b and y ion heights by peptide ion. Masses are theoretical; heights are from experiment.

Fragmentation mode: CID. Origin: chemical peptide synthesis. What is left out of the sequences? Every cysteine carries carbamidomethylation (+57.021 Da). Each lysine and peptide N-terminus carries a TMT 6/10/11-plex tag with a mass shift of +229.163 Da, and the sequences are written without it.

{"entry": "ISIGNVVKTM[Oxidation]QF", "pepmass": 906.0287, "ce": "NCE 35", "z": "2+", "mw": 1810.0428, "mz": [823.489, 635.418, 813.503, 1268.687, 1468.803, 685.942, 759.460, 998.554, 714.435, 343.254, 543.370, 912.572, 1269.829, 430.286, 600.392, 1211.666, 1381.771, 1097.623, 1370.877, 1517.913, 899.486, 542.228, 734.905, 441.180, 606.336, 691.389], "intensity": [100, 81, 72, 50, 49, 46, 42, 40, 37, 34, 34, 31, 31, 29, 25, 13, 13, 11, 9, 9, 7, 5, 5, 3, 2, 2], "assignment": ["b11++", "b8++", "b6+", "y9+", "y11+", "b9++", "b10++", "y6+", "b5+", "b1+", "b3+", "b7+", "b8+", "b2+", "b4+", "y8+", "y10+", "y7+", "b9+", "b10+", "y5+", "y4+", "y11++", "y3+", "y8++", "y10++"]}

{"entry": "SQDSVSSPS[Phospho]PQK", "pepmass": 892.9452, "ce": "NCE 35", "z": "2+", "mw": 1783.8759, "mz": [601.387, 560.288, 920.452, 865.438, 746.388, 376.276, 1225.603, 833.420, 768.385, 647.320, 1017.505, 1039.502, 1409.615, 670.818, 952.470, 1184.503, 445.261, 504.334, 317.202, 520.255], "intensity": [100, 45, 33, 24, 20, 15, 14, 13, 9, 6, 5, 4, 4, 3, 3, 3, 2, 2, 1, 1], "assignment": ["y3+", "b3+", "b7+", "y5+", "b5+", "y1+", "y9+", "b6+", "y4+", "b4+", "b8+", "y7+", "b11+", "y10++", "y6+", "b9+", "b2+", "y2+", "b1+", "y7++"]}

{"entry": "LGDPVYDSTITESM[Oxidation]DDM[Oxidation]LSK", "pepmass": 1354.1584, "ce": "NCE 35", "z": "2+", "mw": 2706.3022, "mz": [1290.678, 515.303, 989.514, 1718.803, 723.427, 711.424, 838.454, 1187.549, 1417.639, 1520.768, 1984.890, 874.487, 1177.594, 1869.863, 1076.546, 1391.726, 1530.723, 400.276, 463.308, 576.392, 953.481, 1316.591, 1833.829, 1996.893], "intensity": [100, 54, 27, 9, 7, 5, 5, 4, 4, 4, 4, 3, 3, 3, 2, 2, 2, 1, 1, 1, 1, 1, 1, 1], "assignment": ["b10+", "b3+", "b7+", "y13+", "y4+", "b5+", "y5+", "y8+", "y10+", "b12+", "b16+", "b6+", "b9+", "b15+", "b8+", "b11+", "y11+", "b2+", "y2+", "y3+", "y6+", "y9+", "y14+", "y15+"]}

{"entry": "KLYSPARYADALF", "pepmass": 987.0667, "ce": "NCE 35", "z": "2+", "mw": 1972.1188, "mz": [812.467, 904.527, 847.985, 587.428, 754.953, 637.903, 1386.705, 700.512, 863.576, 950.608, 1273.621, 1023.526, 1110.558, 1274.798, 559.852, 719.435], "intensity": [100, 21, 10, 5, 5, 4, 4, 3, 3, 3, 3, 2, 2, 2, 1, 1], "assignment": ["b10++", "b12++", "b11++", "b1+", "b9++", "b7++", "y12+", "b2+", "b3+", "b4+", "y11+", "y9+", "y10+", "b7+", "b6++", "b8++"]}

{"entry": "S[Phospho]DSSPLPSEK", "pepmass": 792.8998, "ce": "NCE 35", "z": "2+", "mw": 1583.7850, "mz": [689.403, 899.540, 783.312, 1073.604, 512.195, 896.396, 376.276, 986.572, 505.318, 1188.631, 686.260, 1209.524, 397.169, 802.487, 592.350, 599.228, 993.449, 450.274, 1080.481, 537.306], "intensity": [100, 74, 57, 49, 33, 33, 29, 16, 11, 11, 10, 10, 7, 6, 4, 4, 3, 2, 2, 1], "assignment": ["y4+", "y6+", "b5+", "y8+", "b2+", "b6+", "y1+", "y7+", "y2+", "y9+", "b4+", "b9+", "b1+", "y5+", "y3+", "b3+", "b7+", "y6++", "b8+", "y8++"]}

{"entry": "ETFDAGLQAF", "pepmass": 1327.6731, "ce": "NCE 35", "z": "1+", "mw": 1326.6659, "mz": [1091.557, 722.356, 1162.594, 963.498, 850.414, 793.393, 607.329, 460.260, 721.352], "intensity": [100, 93, 83, 58, 42, 26, 8, 5, 2], "assignment": ["b8+", "b4+", "b9+", "b7+", "b6+", "b5+", "b3+", "b2+", "y7+"]}

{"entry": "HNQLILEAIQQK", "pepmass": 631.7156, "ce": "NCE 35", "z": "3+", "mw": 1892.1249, "mz": [574.835, 759.435, 539.316, 695.406, 504.334, 376.276, 745.477, 418.253, 474.795, 835.499, 361.711, 816.514, 316.700, 373.242, 948.583, 1077.625, 1148.662, 1261.747, 722.415], "intensity": [100, 39, 30, 30, 25, 22, 7, 6, 5, 5, 3, 3, 2, 2, 2, 2, 2, 2, 1], "assignment": ["b8++", "b11++", "b7++", "b10++", "y2+", "y1+", "y4+", "b5++", "b6++", "b5+", "b4++", "y5+", "y3++", "y4++", "b6+", "b7+", "b8+", "b9+", "b4+"]}